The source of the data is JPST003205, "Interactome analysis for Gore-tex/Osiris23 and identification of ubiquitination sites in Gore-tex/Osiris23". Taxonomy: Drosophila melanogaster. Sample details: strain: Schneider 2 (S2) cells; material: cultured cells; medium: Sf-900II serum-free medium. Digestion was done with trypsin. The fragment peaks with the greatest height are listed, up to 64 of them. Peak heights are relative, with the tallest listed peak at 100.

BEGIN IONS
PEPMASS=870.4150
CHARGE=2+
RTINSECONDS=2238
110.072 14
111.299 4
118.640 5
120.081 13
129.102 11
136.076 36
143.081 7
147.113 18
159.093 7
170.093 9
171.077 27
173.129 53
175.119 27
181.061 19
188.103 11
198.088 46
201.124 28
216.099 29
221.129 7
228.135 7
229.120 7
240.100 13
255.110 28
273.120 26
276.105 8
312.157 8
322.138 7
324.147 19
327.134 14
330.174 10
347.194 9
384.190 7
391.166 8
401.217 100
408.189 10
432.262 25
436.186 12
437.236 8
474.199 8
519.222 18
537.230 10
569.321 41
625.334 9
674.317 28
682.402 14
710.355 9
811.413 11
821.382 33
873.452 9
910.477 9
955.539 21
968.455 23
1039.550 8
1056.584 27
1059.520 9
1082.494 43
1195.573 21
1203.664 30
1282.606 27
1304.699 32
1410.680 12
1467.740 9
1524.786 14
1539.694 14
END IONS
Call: TVEQSLNFFGTDPER (99%)
Modified residues: none
Theoretical neutral mass: 1738.8162 Da
Error: -0.4 ppm
Bond coverage: 10 of 14
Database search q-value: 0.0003
Stretches of unproven order: T1-V2, G10-D12, P13-E14
Assigned peaks:
m/z 120.081: Imm-F
m/z 173.129: a2
m/z 175.119: y1
m/z 201.124: b2
m/z 312.157: b3-H2O
m/z 384.190: y3-NH3
m/z 401.217: y3
m/z 674.317: y6
m/z 821.382: y7
m/z 968.455: y8
m/z 1082.494: y9
m/z 1195.573: y10
m/z 1282.606: y11
m/z 1410.680: y12
m/z 1539.694: y13